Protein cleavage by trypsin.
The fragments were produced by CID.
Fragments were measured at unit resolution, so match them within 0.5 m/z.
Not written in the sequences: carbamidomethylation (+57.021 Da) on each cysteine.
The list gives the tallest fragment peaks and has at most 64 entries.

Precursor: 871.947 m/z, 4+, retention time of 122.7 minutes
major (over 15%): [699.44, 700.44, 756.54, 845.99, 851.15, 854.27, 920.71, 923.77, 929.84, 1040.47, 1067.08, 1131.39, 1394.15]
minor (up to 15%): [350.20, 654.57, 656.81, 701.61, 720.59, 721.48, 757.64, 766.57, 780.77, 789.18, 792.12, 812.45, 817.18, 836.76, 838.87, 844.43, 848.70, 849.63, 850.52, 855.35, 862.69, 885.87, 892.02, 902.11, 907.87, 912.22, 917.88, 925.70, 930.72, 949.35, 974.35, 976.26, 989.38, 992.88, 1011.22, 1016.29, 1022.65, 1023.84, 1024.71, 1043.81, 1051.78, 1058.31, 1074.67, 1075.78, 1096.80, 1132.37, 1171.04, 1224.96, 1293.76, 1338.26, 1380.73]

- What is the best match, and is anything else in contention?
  {"YGTVNTEHMLFIGAGAFHVSKPSDLIPELQGR": "99%"}

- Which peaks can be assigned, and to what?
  {"y6": 699.44, "y6++": 350.20, "y7": 812.45, "y8": 925.70, "y13++": 720.59, "y15++": 838.87, "y16++": 912.22, "y18++": 976.26, "y21++": 1096.80, "b11": 1293.76, "b20++": 1067.08, "b21++": 1131.39, "b24+++": 854.27, "b26++": 1394.15, "b26+++": 929.84, "y9-H2O or y28+++": 1022.65, "y9 or y20++": 1040.47, "y6 isotope": 700.44}

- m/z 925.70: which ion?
  m/z 925.70 is labelled y8, which refers to the last 8 residues (LIPELQGR), charge 1+.